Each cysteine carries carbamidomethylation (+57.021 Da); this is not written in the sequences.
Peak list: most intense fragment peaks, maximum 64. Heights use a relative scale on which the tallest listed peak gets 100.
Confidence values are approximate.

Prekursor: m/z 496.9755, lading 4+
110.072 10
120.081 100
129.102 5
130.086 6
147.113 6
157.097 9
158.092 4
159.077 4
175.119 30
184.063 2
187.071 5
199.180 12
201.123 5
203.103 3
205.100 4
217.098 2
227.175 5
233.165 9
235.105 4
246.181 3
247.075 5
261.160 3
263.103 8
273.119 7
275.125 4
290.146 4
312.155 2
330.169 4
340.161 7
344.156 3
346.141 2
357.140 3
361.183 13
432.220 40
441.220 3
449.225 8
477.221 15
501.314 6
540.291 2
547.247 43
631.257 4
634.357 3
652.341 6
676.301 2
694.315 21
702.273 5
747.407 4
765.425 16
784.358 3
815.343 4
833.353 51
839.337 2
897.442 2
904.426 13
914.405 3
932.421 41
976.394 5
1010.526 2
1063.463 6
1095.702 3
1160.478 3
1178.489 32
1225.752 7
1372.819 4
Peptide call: TTHHPSGDVMDIFDAADR
Match confidence: 99%
Formula: C83H125N25O30S
Error: -0.8 ppm
Share of listed intensity explained: 78%
Backbone bonds with an ion: 13 of 17
Identified fragments: 110.072 (imm. H), 120.081 (imm. F), 158.092 (y1-NH3), 159.077 (int DA-CO), 175.119 (y1), 187.071 (int DA), 203.103 (b2), 233.165 (int IF-CO), 247.075 (int MD), 261.160 (int IF), 263.103 (int FD), 273.119 (y2-NH3), 275.125 (int HH), 290.146 (y2), 340.161 (b3), 344.156 (y3-NH3), 346.141 (int DVM), 357.140 (int PSGD), 361.183 (y3), 432.220 (y4), 449.225 (a4), 477.221 (b4), 547.247 (y5), 676.301 (y6-H2O), 694.315 (y6), 815.343 (b8-H2O), 833.353 (b8), 904.426 (a9), 914.405 (b9-H2O), 932.421 (b9), 1063.463 (b10), 1160.478 (b11-H2O), 1178.489 (b11)

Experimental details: Species in the dataset: Spodoptera frugiperda and Trichoplusia ni. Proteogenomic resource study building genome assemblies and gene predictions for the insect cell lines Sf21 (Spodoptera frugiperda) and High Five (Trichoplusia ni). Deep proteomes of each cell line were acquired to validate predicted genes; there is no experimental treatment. The sample: strain: Sf21; material: cells; extract: tryptic peptides, high pH reversed-phase prefractionated; method: MaxQuant Andromeda peak list, HCD FTMS. Peptides were generated by digestion with trypsin. Peaks come from MaxQuant's processed lists, in which most multiply charged fragments are given as 1+.